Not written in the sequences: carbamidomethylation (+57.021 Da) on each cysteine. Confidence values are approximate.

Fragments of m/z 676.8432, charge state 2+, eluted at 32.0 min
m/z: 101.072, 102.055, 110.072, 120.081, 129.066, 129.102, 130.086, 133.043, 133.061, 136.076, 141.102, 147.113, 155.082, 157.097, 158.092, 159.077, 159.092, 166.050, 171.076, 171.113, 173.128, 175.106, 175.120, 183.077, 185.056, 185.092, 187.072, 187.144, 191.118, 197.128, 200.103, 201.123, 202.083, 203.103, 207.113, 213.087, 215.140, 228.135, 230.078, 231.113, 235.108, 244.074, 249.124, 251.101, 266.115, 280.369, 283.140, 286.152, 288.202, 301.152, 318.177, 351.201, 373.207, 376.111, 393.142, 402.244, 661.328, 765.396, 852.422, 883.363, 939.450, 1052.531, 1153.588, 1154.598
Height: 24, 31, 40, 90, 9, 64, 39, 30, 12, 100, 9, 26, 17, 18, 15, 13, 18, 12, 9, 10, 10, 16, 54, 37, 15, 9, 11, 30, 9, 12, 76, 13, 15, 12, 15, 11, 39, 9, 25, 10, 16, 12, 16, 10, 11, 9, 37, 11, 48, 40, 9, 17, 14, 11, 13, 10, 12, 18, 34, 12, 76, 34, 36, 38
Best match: AQTLSSSFEVQR
Conf.: very high, 99%
Calculated mass: 1351.6732 Da
Share of listed intensity explained: 43%
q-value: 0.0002
Organism: Elysia crispata
Neutral mass: 1351.672 Da
Order taken from the database: A1-Q2, S7-E9, V10-Q11
Fragment assignments:
- y1, 175.120
- y3, 402.244
- y6, 765.396
- y7, 852.422
- y8, 939.450
- y9, 1052.531
- y10, 1153.588
- b2, 200.103
- b3, 301.152
- y1-NH3, 158.092
- y2-NH3, 286.152
- y5-NH3, 661.328
- b2-NH3, 183.077
- b3-H2O, 283.140
- Q immonium, 101.072
- E immonium, 102.055
- F immonium, 120.081
- y10 isotope, 1154.598

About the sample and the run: Sample species: Elysia crispata. Conditions of this sample: material: mucus; time: adult. Proteins were digested with trypsin. Instrument and fragmentation method: Q Exactive, HCD.